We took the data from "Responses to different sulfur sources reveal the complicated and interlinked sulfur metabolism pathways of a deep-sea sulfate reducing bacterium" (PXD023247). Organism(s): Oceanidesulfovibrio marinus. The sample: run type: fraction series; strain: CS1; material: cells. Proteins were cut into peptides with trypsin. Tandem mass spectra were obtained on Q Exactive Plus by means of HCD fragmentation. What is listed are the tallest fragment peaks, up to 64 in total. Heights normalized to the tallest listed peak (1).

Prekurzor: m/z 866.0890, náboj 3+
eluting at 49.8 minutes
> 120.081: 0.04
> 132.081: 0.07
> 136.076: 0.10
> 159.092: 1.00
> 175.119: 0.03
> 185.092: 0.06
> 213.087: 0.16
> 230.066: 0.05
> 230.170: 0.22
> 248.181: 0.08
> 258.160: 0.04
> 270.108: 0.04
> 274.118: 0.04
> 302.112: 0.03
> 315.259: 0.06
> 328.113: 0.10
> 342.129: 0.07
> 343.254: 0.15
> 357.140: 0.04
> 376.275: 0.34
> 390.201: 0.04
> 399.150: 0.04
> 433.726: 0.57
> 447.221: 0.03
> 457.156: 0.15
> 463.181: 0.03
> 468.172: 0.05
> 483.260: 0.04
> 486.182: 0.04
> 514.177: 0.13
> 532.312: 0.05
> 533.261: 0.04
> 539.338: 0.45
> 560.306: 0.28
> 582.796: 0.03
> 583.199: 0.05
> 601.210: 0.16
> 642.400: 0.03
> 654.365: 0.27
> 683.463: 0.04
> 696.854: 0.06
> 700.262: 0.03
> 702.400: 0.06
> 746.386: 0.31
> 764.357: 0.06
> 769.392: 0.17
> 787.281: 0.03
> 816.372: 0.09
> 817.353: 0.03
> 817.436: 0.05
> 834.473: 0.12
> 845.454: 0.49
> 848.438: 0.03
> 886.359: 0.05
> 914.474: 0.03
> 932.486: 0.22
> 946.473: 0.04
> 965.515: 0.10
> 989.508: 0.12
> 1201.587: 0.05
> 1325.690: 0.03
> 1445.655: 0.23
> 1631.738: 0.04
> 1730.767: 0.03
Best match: (+229.16)-C(+57.02)GIWVSGPDEDWVPDDYK(+229.16)
How sure: 99%
Next best: none
Mods: a TMT 6/10/11-plex tag on the N-terminus, carbamidomethylation on C1 and a TMT 6/10/11-plex tag on K18; Formula: C112[13C]8H172N24[15N]2O36S; Error: +3.6 ppm; Matched intensity: 76%; Bonds covered: 15 of 17; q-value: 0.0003; Protein's organism: Oceanidesulfovibrio marinus; Observed mass: 2595.245 Da; Termini: one end was not made by the enzyme; Stretches of unproven order: P8-D9, E10-D11
Identified fragments: imm. Y = 136.076, imm. W = 159.092, internal PD-CO = 185.092, internal PD = 213.087, tag ion = 230.170, internal GPD = 270.108, internal DW-CO = 274.118, internal DW = 302.112, internal PDD = 328.113, internal PDE = 342.129, internal SGPD = 357.140, y1 = 376.275, b1 = 390.201, internal GPDE = 399.150, y5++ = 433.726, b2 = 447.221, internal PDED = 457.156, y6++ = 483.260, a3 = 532.312, y2 = 539.338, b3 = 560.306, y3 = 654.365, b4 = 746.386, y4 = 769.392, b5 = 845.454, y5-H2O = 848.438, b6-H2O = 914.474, b6 = 932.486, y6 = 965.515, b7 = 989.508, b9 = 1201.587, b11 = 1445.655, b12 = 1631.738